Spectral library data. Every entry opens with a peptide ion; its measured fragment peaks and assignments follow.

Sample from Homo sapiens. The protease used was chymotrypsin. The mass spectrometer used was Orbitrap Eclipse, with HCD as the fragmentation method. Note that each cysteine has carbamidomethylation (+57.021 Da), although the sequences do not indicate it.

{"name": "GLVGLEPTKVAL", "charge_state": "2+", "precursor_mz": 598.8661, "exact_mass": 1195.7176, "mz": [120.081, 129.102, 132.102, 136.076, 143.118, 166.086, 169.097, 169.133, 171.113, 181.568, 182.081, 187.144, 188.071, 191.118, 197.129, 199.108, 203.139, 205.098, 215.139, 219.080, 225.160, 226.119, 227.103, 228.135, 229.155, 233.165, 240.135, 244.094, 244.131, 247.075, 256.166, 270.182, 272.071, 281.114, 282.182, 289.097, 299.209, 313.156, 327.204, 355.235, 387.205, 404.126, 410.242, 412.294, 426.274, 456.247, 483.229, 497.311, 537.307, 569.209, 628.407, 629.321, 725.422, 739.441, 742.371, 757.444, 796.466, 813.364, 895.531, 901.418, 927.559, 994.604, 1065.627, 1127.523], "RelativeIntensity": [1000, 349, 157, 208, 205, 663, 196, 76, 323, 115, 79, 83, 82, 240, 82, 75, 132, 81, 77, 111, 93, 142, 108, 70, 164, 90, 90, 85, 76, 95, 108, 197, 78, 117, 185, 164, 94, 78, 487, 136, 97, 119, 198, 119, 155, 88, 121, 113, 83, 72, 420, 95, 185, 117, 146, 130, 105, 141, 132, 84, 252, 153, 96, 119], "ion": ["", "", "y_1", "", "a_2", "", "", "", "b_2", "", "", "", "", "", "", "", "y_2", "", "", "", "", "", "", "", "", "", "", "", "", "", "", "b_3", "", "", "", "", "a_4", "", "b_4", "", "", "", "", "y_4-H2O", "internal PTKV", "internal EPTK", "", "internal PTKVA", "", "", "y_6", "", "", "y_7-H2O", "", "y_7", "", "", "b_9", "", "y_9", "b_10", "b_11", ""]}
Confidence in the match: 99%

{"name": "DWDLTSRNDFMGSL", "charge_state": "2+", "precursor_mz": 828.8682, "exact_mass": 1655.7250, "mz": [120.080, 123.080, 129.102, 130.065, 131.085, 132.102, 133.101, 136.075, 143.045, 145.061, 145.101, 149.096, 157.101, 159.092, 161.096, 166.086, 169.100, 171.114, 173.129, 175.112, 177.090, 181.558, 183.116, 185.164, 187.086, 193.122, 201.124, 213.159, 219.135, 227.102, 229.120, 229.154, 243.134, 258.145, 274.119, 276.102, 284.103, 300.082, 302.114, 417.141, 557.337, 601.395, 874.410, 880.563, 950.426, 989.436, 1026.474, 1027.459, 1103.475, 1104.469, 1110.494, 1127.517, 1128.504, 1240.592, 1241.591, 1250.544, 1251.540, 1353.586, 1354.580, 1355.604, 1356.615, 1381.585, 1382.576, 1439.597], "RelativeIntensity": [414, 141, 292, 166, 302, 345, 145, 230, 160, 208, 166, 162, 130, 260, 137, 116, 118, 141, 308, 172, 153, 247, 175, 130, 172, 174, 362, 119, 554, 149, 175, 264, 117, 237, 1000, 132, 187, 136, 652, 754, 117, 118, 118, 229, 129, 179, 148, 332, 579, 845, 150, 305, 588, 127, 253, 338, 656, 208, 456, 434, 500, 185, 392, 301], "ion": ["imm F", "", "", "", "", "y_1", "", "", "", "internal GS", "", "", "", "imm W", "", "", "", "", "", "", "", "", "", "", "", "", "y_2-H2O", "", "y_2", "", "internal DL", "", "", "y_3-H2O", "a_2", "internal MGS", "b_2-H2O", "", "b_2", "b_3", "", "", "b_7", "", "", "", "y_9", "", "b_9", "", "y_10-NH3", "y_10", "", "y_11", "", "b_10", "", "a_11", "", "", "", "b_11", "", ""]}
Confidence in the match: 99%